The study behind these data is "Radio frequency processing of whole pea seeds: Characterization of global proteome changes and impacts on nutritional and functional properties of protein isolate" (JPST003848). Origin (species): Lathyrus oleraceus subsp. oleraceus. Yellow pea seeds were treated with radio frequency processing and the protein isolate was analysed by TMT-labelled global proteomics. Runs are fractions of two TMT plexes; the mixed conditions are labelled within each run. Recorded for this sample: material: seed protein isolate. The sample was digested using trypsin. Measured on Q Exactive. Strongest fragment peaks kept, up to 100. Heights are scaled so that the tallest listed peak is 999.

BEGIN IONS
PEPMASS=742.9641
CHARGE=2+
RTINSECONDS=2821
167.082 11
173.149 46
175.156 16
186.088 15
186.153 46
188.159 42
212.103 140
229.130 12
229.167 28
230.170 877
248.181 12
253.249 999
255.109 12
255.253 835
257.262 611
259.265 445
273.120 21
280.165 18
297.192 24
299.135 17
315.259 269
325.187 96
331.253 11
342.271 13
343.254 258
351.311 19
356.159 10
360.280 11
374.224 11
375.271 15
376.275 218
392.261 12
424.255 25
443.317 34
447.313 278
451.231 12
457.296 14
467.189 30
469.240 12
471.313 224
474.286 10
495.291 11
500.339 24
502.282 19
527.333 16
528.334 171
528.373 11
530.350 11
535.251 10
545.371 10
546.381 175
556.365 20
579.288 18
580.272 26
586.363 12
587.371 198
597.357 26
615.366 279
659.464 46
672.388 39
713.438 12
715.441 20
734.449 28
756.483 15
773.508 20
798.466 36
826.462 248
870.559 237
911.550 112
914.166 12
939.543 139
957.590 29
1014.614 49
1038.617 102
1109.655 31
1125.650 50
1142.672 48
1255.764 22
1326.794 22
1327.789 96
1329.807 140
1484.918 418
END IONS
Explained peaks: 376.275 is y1, 447.313 is y2, 546.381 is y3, 659.464 is y4, 773.508 is y5, 870.559 is y6, 957.590 is y7, 1014.614 is y8, 1142.672 is y9, 343.254 is b1, 471.313 is b2, 528.334 is b3, 615.366 is b4, 826.462 is b6, 939.543 is b7, 1038.617 is b8, 1109.655 is b9, 528.373 is y3-18, 756.483 is y5-17, 1125.650 is y9-17, 597.357 is b4-18, 315.259 is a1, 443.317 is a2, 500.339 is a3, 587.371 is a4, 798.466 is a6, 911.550 is a7, 734.449 is parent-17^2+, 1484.918 is parent, 255.109 is int. QGS-18, 273.120 is int. QGS, 299.135 is int. SPN, 325.187 is int. PNI, 356.159 is int. GSPN, 424.255 is int. PNIV, 495.291 is int. PNIVA, 230.170 is tag ion
Call: (+229.16)-IQGSPNIVAK(+229.16)
P(correct): 99%
Modified residues: a TMT 6/10/11-plex tag on the N-terminus and a TMT 6/10/11-plex tag on K10 | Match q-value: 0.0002 | Species: Pisum sativum | Stretches of unproven order: none